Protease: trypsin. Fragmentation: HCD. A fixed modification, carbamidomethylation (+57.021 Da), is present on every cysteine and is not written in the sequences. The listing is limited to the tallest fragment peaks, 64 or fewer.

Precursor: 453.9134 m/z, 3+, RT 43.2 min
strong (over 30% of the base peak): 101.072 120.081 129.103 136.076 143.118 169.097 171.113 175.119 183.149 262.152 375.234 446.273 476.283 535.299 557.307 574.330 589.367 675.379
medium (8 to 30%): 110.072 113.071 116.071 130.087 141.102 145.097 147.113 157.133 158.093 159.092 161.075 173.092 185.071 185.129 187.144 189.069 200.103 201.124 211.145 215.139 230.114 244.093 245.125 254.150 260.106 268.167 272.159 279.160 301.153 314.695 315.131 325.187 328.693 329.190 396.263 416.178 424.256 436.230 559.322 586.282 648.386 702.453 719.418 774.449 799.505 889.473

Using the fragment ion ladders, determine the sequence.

The precursor sits at m/z 453.9134 with charge 3+, so the neutral mass is 1358.718 Da.

y ladder from the C-terminus, baseline water + proton = 19.018:
y1 175.119: +156.101 = R
y2 262.152: +87.033 = S
y3 375.234: +113.082 = L/I
y4 446.273: +71.039 = A
y5 574.330: +128.057 = Q
y6 675.379: +101.049 = T
y7 774.449: +99.070 = V
y8 889.473: +115.024 = D
The last y ion falls 470.25 short of MH+, which corresponds to an unread stretch

The b ladder begins at 1.007 (a proton) and is read from the N-terminus:
b2 171.113: +170.106 = a gap that may be A + V, or G + L/I (this step gives no order)
b3 272.159: +101.046 = T
b 586.282: +314.123 = a gap that may be Q + W (this step gives no order)

Across the two ladders, b 272.159 to the complement of y 889.473: 199.10 = a gap that may be A + Q (this step gives no order)

Together the steps give (170.106 Da)T(199.10 Da)DVTQALSR, with each open stretch written as its mass. L is written for L/I.

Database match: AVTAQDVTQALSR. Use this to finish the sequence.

170.106 Da is AV, whose residues add up to 170.106.
199.10 Da is AQ, whose residues add up to 199.096.
Its calculated mass is 1358.715 Da, and the precursor gives 1358.718.

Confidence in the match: secure, 99%
Matched peaks:
ion	m/z
immonium Q	101.07
a2	143.12
y1-17	158.09
b2	171.11
y1	175.12
y2-17	245.13
b3-18	254.15
y2	262.15
b3	272.16
y5-17^2	279.16
int. TAQ	301.15
int. AQD	315.13
b4-18	325.19
y6-18^2	329.19
y3	375.23
int. TAQD	416.18
y8-18^2	436.23
y4	446.27
y5-17	557.31
y5	574.33
b6	586.28
y6	675.38
y7	774.45
y8	889.47
Likely co-fragmented peptide: YKPAVPILTISR, charge 3, m/z 453.28; its peaks: y4 476.28, b5 559.32, y5 589.37, y6 702.45, y7 799.51